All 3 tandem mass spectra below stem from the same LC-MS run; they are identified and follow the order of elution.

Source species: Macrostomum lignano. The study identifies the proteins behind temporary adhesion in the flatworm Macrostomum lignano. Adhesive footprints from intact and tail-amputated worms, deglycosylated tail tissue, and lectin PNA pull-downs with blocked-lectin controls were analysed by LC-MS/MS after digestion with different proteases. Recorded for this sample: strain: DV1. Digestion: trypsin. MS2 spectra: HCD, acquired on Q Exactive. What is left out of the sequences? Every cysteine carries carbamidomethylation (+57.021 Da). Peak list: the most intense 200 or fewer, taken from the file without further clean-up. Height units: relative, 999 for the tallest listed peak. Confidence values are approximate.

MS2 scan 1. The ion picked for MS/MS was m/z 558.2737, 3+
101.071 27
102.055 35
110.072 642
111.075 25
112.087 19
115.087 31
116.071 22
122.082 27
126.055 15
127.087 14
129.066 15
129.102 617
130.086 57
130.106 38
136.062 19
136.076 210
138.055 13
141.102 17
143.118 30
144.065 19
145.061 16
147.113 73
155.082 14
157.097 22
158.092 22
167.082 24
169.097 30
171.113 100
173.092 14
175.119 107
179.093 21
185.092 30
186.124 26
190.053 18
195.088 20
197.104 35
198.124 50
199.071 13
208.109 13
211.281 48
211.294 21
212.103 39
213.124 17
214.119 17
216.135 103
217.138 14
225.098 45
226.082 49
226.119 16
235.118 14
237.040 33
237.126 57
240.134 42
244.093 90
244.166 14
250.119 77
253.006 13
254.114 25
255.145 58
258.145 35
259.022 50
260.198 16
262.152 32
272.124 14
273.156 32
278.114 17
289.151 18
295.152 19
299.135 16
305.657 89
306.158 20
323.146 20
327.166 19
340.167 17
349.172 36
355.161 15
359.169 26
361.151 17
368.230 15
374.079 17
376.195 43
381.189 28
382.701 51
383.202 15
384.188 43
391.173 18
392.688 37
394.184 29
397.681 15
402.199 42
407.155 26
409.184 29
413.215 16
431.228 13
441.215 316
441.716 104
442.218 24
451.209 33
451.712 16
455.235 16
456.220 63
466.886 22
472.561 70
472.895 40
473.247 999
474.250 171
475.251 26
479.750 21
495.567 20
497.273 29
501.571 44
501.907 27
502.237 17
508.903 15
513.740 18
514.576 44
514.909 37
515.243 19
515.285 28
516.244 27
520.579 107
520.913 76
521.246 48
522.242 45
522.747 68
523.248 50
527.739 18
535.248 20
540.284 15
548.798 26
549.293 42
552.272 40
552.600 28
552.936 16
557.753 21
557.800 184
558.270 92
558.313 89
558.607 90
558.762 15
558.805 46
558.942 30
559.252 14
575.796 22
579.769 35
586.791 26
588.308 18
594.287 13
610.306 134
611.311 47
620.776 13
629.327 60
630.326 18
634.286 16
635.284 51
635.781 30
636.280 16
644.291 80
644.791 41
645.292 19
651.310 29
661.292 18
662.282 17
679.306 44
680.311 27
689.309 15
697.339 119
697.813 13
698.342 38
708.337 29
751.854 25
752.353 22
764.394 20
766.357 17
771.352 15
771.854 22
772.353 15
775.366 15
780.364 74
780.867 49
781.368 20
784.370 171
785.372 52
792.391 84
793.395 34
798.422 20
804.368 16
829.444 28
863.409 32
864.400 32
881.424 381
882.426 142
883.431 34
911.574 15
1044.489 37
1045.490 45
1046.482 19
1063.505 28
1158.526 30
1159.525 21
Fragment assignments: 102.055 imm(E) | 110.072 imm(H) | 111.075 imm(H) isotope | 112.087 imm(R-NH3) | 136.076 imm(Y) | 143.118 a2 | 145.061 int(GS) | 157.097 int(PS-CO) | 158.092 y1-NH3 | 167.082 int(PS-H2O) | 171.113 b2 | 175.119 y1 | 185.092 int(PS) | 197.104 int(SH-CO) | 198.124 int(SK-H2O) | 212.103 int(PN) | 216.135 int(SK) | 217.138 int(SK) isotope | 225.098 int(SH) | 226.082 int(EN-H2O) | 235.118 int(HP) | 237.126 y4++ | 240.134 b3-H2O | 244.093 int(EN) | 250.119 int(NY-CO) | 254.114 int(PSS-H2O) | 255.145 int(GSK-H2O) | 258.145 b3 | 262.152 y2 | 272.124 int(PSS) | 273.156 int(GSK) | 278.114 int(NY) | 299.135 int(PNS) | 305.657 y5++ | 306.158 y5++ isotope | 340.167 y6-H2O++ | 349.172 y6++ | 359.169 y3-NH3 | 368.230 b4-H2O | 376.195 y3 | 392.688 y7++ | 402.199 int(GSKE) | 407.155 int(ENY) | 409.184 int(PSSH) | 441.215 y8++ | 441.716 y8++ isotope | 442.218 y8++ 2nd isotope | 455.235 y4-H2O | 456.220 y4-NH3 | 472.561 y12+++ | 472.895 y12+++ isotope | 473.247 y4 | 474.250 y4 isotope | 475.251 y4 2nd isotope | 497.273 b5-H2O | 501.571 y13+++ | 501.907 y13+++ isotope | 502.237 y13+++ 2nd isotope | 513.740 y9-H2O++ | 515.285 b5 | 520.579 y14+++ | 520.913 y14+++ isotope | 521.246 y14+++ 2nd isotope | 522.747 y9++ | 523.248 y9++ isotope | 535.248 int(KENY) | 552.272 parent-H2O+++ | 558.270 parent+++ | 558.607 parent+++ isotope | 558.942 parent+++ 2nd isotope | 579.769 y10++ | 610.306 y5 | 611.311 y5 isotope | 629.327 b6 | 630.326 b6 isotope | 635.284 y11-H2O++ | 635.781 y11-H2O++ isotope | 636.280 y11-H2O++ 2nd isotope | 644.291 y11++ | 644.791 y11++ isotope | 645.292 y11++ 2nd isotope | 697.339 y6 | 698.342 y6 isotope | 708.337 y12++ | 751.854 y13++ | 752.353 y13++ isotope | 764.394 a7 | 766.357 y7-H2O | 771.352 y14-H2O++ | 771.854 y14-NH3++ | 772.353 y14-NH3++ isotope | 775.366 b7-NH3 | 780.364 y14++ | 780.867 y14++ isotope | 781.368 y14++ 2nd isotope | 784.370 y7 | 785.372 y7 isotope | 792.391 b7 | 793.395 b7 isotope | 863.409 y8-H2O | 864.400 y8-NH3 | 881.424 y8 | 882.426 y8 isotope | 883.431 y8 2nd isotope | 1044.489 y9 | 1045.490 b10-H2O | 1063.505 b10 | 1158.526 y10 | 1159.525 y10 isotope
Putative peptide: IGSKENYPSSHPNSR
ID confidence: firm

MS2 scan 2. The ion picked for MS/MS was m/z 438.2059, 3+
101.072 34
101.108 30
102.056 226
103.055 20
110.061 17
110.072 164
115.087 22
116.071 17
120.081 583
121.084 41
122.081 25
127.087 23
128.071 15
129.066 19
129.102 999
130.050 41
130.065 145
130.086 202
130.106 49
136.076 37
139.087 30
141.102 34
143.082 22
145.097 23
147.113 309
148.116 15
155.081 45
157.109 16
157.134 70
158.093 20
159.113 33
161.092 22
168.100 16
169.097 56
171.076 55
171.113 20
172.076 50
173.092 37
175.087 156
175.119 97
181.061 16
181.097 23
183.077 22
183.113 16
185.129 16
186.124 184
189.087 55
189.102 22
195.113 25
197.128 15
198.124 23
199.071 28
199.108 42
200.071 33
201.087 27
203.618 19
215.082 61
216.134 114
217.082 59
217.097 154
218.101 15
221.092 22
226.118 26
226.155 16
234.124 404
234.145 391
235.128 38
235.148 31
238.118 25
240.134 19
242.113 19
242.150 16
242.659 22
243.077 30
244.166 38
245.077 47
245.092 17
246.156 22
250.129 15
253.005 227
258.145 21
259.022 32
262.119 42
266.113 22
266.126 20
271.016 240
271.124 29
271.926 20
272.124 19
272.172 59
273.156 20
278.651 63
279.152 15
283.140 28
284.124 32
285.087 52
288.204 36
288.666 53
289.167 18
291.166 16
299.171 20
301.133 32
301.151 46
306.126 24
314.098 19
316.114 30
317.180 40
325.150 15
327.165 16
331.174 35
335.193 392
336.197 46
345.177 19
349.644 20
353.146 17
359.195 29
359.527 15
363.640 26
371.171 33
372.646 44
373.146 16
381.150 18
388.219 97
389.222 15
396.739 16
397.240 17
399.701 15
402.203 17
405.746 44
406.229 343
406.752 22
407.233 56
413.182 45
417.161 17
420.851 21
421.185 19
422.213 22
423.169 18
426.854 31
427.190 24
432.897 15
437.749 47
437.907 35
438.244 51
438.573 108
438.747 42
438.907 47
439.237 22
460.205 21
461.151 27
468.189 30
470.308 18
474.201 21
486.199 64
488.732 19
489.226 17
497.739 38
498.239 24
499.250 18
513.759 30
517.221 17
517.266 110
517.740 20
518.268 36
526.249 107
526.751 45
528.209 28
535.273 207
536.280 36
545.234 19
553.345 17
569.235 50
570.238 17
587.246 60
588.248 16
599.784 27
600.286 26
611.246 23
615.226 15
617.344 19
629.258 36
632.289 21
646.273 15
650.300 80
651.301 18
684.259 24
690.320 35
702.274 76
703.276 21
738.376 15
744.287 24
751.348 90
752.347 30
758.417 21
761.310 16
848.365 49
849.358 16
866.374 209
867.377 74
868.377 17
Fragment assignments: 101.108 imm(K) | 102.056 imm(E) | 120.081 imm(F) | 121.084 imm(F) isotope | 129.102 y1-H2O | 130.086 y1-NH3 | 145.097 int(AT-CO) | 147.113 y1 | 148.116 y1 isotope | 155.081 int(AT-H2O) | 161.092 int(TS-CO) | 168.100 y3++ | 171.076 int(TS-H2O) | 173.092 int(AT) | 183.077 int(EA-H2O) | 186.124 int(GK) | 189.087 int(TS) | 199.071 int(DT-H2O) | 201.087 int(EA) | 203.618 y4++ | 216.134 y2-H2O | 217.082 int(DT) | 234.124 a2 | 234.145 y2 | 235.128 a2 isotope | 235.148 y2 isotope | 245.077 int(DE) | 245.092 b2-NH3 | 262.119 b2 | 301.133 b3-H2O | 301.151 int(GKD) | 316.114 int(DEA) | 317.180 y3-H2O | 327.165 int(KDT-H2O) | 335.193 y3 | 336.197 y3 isotope | 345.177 int(KDT) | 388.219 y4-H2O | 389.222 y4-H2O isotope | 406.229 y4 | 407.233 y4 isotope | 417.161 int(TDEA) | 460.205 int(KDTD) | 461.151 int(DTDE) | 488.732 y9-H2O++ | 489.226 y9-NH3++ | 497.739 y9++ | 498.239 y9++ isotope | 517.266 y5-H2O | 517.740 y10-NH3++ | 518.268 y5-H2O isotope | 526.249 y10++ | 526.751 y10++ isotope | 535.273 y5 | 536.280 y5 isotope | 545.234 b5-NH3 | 599.784 y11++ | 600.286 y11++ isotope | 632.289 y6-H2O | 650.300 y6 | 651.301 y6 isotope | 751.348 y7 | 752.347 y7 isotope | 761.310 b7-NH3 | 848.365 y8-H2O | 866.374 y8 | 867.377 y8 isotope | 868.377 y8 2nd isotope
Putative peptide: NFGKDTDEATSK
ID confidence: firm

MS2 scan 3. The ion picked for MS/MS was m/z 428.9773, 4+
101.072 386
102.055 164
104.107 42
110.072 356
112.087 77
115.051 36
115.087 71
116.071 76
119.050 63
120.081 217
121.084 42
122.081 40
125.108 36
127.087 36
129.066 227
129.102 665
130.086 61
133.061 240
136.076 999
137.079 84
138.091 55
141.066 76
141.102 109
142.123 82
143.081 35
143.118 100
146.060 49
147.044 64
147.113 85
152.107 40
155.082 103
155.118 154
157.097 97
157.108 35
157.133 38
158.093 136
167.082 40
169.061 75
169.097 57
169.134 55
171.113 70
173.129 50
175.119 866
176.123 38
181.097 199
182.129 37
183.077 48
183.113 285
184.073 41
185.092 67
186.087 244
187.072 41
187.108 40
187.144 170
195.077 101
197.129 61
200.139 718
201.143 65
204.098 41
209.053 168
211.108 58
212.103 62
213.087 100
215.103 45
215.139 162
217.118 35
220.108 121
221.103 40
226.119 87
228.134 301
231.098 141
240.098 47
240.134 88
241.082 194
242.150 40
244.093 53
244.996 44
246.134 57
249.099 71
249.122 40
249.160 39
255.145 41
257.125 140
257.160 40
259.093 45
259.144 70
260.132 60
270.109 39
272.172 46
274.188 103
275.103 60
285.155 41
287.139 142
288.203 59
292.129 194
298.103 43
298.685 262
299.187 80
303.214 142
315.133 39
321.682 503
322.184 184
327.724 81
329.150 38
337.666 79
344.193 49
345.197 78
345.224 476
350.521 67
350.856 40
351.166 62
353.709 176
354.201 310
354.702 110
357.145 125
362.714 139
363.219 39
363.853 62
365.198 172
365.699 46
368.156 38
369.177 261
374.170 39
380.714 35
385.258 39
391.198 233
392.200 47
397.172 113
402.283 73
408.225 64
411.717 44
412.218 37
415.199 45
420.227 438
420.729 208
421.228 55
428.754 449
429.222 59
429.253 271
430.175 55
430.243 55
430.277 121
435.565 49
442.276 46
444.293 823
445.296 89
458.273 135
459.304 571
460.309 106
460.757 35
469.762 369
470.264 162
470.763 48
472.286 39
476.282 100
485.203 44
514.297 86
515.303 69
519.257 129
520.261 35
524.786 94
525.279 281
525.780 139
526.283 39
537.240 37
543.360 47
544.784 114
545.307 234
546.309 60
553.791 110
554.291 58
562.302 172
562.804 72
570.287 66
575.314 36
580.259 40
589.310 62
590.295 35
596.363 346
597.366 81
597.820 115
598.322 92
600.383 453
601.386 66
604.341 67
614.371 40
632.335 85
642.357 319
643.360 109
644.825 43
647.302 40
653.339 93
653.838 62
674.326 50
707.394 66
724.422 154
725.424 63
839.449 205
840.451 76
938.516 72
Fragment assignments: 101.072 imm(Q) | 110.072 imm(H) | 112.087 imm(R-NH3) | 129.066 int(AG) | 129.102 int(GV-CO) | 136.076 imm(Y) | 137.079 imm(Y) isotope | 157.097 int(GV) | 157.108 y1-H2O | 158.093 y1-NH3 | 175.119 y1 | 176.123 y1 isotope | 186.087 int(GQ) | 187.108 int(VD-CO) | 200.139 a2 | 201.143 a2 isotope | 211.108 b2-NH3 | 215.103 int(VD) | 228.134 b2 | 244.093 int(DQ) | 257.125 int(QAG) | 285.155 int(GQV) | 292.129 int(YQ) | 298.685 y5++ | 299.187 y5++ isotope | 303.214 y2 | 354.201 y6-NH3++ | 354.702 y6-NH3++ isotope | 362.714 y6++ | 363.219 y6++ isotope | 374.170 b3-NH3 | 385.258 y3-NH3 | 391.198 b3 | 392.200 b3 isotope | 402.283 y3 | 411.717 y7-NH3++ | 412.218 y7-NH3++ isotope | 420.227 y7++ | 420.729 y7++ isotope | 421.228 y7++ 2nd isotope | 442.276 y4-NH3 | 459.304 y4 | 460.309 y4 isotope | 460.757 y8-H2O++ | 469.762 y8++ | 470.264 y8++ isotope | 470.763 y8++ 2nd isotope | 519.257 b4 | 520.261 b4 isotope | 524.786 y9-H2O++ | 525.279 y9-NH3++ | 525.780 y9-NH3++ isotope | 526.283 y9-NH3++ 2nd isotope | 553.791 y10-NH3++ | 554.291 y10-NH3++ isotope | 562.302 y10++ | 562.804 y10++ isotope | 589.310 y11-NH3++ | 590.295 b5 | 596.363 y5 | 597.366 y5 isotope | 597.820 y11++ | 598.322 y11++ isotope | 653.339 y12-NH3++ | 653.838 y12-NH3++ isotope | 707.394 y6-NH3 | 724.422 y6 | 725.424 y6 isotope | 839.449 y7 | 840.451 y7 isotope | 938.516 y8
Putative peptide: NLYQAGQVDQHGVKR
ID confidence: firm
Likely also present: EEGVVAVR [z=2] - 259.093 b2 | 274.188 y2 | 345.224 y3 | 444.293 y4 | 543.360 y5 | 600.383 y6